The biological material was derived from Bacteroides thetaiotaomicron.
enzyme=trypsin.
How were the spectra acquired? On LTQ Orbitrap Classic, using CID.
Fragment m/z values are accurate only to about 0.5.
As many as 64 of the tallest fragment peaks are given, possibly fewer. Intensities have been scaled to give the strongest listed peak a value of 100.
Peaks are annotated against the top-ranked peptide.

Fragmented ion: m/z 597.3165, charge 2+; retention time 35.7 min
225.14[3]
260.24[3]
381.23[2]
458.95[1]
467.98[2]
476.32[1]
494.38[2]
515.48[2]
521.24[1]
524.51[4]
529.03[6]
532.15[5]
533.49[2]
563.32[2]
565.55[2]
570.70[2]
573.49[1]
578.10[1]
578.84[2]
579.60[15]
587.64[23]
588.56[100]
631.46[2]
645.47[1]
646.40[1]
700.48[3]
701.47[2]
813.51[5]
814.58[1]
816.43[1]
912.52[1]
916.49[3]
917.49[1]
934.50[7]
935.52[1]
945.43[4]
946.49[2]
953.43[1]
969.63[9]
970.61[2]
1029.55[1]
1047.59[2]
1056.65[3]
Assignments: y2 260.24, y7 813.51, y9 969.63, y10 1056.65, y10^2 529.03, b2 225.14, b4 381.23, b5 494.38, b9 934.50, b10 1047.59, b10^2 524.51, b9-H2O 916.49, precursor-H2O^2 588.56, y7 M+1 814.58, b9-H2O M+1 917.49, b9 M+1 935.52, y9 M+1 970.61
Call: HSGVIHSSELK (very strong)
PTMs: none | Formula: C51H84N16O17 | Error: -1.3 ppm | Share of listed intensity explained: 65% | Neutral mass: 1192.618 Da | Order not shown by the fragments: G3-V4, H6-E9